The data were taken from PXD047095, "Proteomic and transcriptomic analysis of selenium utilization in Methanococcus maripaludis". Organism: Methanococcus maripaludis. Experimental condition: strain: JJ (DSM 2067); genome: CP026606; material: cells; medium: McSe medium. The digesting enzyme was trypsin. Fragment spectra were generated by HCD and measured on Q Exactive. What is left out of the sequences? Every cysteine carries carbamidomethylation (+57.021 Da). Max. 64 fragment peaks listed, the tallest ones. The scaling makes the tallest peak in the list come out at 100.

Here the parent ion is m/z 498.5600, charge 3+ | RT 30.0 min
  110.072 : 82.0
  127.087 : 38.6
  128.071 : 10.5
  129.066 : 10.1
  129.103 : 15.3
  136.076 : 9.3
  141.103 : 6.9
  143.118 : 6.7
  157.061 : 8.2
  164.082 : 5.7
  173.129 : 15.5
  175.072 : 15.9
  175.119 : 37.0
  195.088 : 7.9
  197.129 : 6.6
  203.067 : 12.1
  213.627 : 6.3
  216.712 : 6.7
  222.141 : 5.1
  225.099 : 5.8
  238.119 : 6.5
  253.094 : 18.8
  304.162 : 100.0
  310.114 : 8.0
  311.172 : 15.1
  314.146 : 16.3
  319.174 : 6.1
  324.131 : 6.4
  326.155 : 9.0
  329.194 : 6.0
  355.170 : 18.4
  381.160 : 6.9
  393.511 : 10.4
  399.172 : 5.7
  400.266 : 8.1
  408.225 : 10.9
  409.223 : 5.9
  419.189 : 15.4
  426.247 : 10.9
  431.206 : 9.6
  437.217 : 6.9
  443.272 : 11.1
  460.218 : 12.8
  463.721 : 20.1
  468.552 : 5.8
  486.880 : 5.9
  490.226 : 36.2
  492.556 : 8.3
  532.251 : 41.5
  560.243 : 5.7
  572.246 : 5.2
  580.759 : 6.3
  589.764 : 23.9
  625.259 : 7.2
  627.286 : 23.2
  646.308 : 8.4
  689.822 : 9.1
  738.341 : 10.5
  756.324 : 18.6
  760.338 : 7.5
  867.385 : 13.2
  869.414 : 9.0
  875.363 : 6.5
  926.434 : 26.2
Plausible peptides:
1) N[Deamidated]SLDHGIEHADER 0.99
Formula: C60H92N20O25; Precursor mass error: +2.6 ppm; Precursor neutral mass: 1492.658 Da
Fragment annotation: 304.162 is y2, 110.072 is imm(H), 532.251 is y9++, 175.119 is y1, 490.226 is y4, 926.434 is y8, 589.764 is y10++, 627.286 is y5, 463.721 is y8++, 253.094 is DH internal, 756.324 is y6, 314.146 is y5++, 175.072 is a2, 419.189 is y3, 867.385 is b8, 460.218 is y12+++, 203.067 is b2, 738.341 is b7, 393.511 is y10+++, 431.206 is y11+++, 689.822 is y12++, 869.414 is y7, 646.308 is y11++, 492.556 is prec-H2O+++, 310.114 is DHG internal, 195.088 is HG internal, 625.259 is b6, 437.217 is HGIE internal, 324.131 is HAD internal, 580.759 is y10-H2O++, 225.099 is DH-CO internal